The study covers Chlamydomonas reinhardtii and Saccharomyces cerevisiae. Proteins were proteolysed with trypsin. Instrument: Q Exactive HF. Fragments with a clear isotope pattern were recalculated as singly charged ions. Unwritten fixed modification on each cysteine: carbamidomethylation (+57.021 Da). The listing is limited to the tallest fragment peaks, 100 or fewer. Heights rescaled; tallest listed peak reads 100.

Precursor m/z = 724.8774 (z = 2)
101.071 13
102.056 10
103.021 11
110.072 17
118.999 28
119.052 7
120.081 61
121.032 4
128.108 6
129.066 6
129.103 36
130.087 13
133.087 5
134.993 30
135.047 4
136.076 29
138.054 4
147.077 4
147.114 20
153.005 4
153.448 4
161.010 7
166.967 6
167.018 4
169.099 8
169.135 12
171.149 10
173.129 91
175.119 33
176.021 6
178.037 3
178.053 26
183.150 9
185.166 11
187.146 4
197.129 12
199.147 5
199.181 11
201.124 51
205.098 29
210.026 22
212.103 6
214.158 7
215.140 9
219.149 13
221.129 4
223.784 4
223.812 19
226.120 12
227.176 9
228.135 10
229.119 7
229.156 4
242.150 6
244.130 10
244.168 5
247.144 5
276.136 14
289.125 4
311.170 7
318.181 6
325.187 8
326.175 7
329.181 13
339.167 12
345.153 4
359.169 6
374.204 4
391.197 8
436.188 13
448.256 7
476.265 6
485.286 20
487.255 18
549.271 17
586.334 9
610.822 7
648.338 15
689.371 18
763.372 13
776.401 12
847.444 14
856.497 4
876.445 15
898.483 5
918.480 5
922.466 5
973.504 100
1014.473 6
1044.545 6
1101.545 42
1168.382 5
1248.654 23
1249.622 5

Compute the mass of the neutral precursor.
By the relation M = (m/z − 1.00728) × 2, M is 1447.740 Da.

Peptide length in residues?
It has 13 residues.

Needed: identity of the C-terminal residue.
Lysine [K].

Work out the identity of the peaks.
147.114	y1
436.188	y3
549.271	y4
648.338	y5
763.372	y6
876.445	y7
973.504	y8
487.255	y8²⁺
1044.545	y9
1101.545	y10
1248.654	y11
201.124	b2
129.103	y1-H2O
130.087	y1-NH3
173.129	a2
226.120	GAP internal
276.136	FGA internal
326.175	PLD internal
102.056	E immonium
120.081	F immonium

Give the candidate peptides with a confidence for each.
TVFGAPLDVLCEK
Assignment confidence: 99%

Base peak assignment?
The signal at m/z 973.504 corresponds to y8, namely the last 8 residues (PLDVLCEK), charge 1+.

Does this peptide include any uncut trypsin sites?
Zero missed sites.